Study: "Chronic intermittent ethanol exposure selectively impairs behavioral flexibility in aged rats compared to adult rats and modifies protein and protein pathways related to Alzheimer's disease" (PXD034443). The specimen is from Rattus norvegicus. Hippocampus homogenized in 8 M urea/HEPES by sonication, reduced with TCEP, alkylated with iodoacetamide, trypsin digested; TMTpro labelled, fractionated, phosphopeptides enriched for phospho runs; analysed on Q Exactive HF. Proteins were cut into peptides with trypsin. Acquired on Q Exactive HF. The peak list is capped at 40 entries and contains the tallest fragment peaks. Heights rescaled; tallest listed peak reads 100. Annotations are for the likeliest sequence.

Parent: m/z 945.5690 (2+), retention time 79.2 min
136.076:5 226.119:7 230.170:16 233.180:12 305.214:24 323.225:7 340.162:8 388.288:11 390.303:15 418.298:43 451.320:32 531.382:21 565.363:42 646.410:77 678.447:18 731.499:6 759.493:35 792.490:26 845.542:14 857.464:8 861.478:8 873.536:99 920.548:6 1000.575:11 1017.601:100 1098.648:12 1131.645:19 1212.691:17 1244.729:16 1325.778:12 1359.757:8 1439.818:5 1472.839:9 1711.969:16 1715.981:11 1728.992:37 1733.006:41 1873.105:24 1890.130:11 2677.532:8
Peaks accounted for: y6 1017.601, b5 873.536, b3 646.410, b1 418.298, y2 565.363, b4 759.493, y1 451.320, y4 792.490, cleaved tag 305.214, b2 531.382, y7 1131.645, y3 678.447, b8 1212.691, y8 1244.729, a1 390.303, a5 845.542, b9 1325.778, b7 1098.648, precursor 1890.130, y6-NH3 1000.575, y10 1472.839, y9 1359.757, internal NPQ 340.162, internal PQ 226.119, a4 731.499, y5 920.548, b10 1439.818
Rank 1: [TMTpro]-LLDLNPQNINK[TMTpro], high
PTMs: a TMTpro tag on the N-terminus and a TMTpro tag on K11
Elemental formula: C72[13C]14H146N18[15N]4O24
Bonds covered: 10 of 10
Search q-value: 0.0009
Source protein: AP-2 complex subunit beta (Ap2b1, P62944)
Precursor neutral mass: 1889.123 Da
Specificity: one end was not made by the enzyme
Order taken from the database: none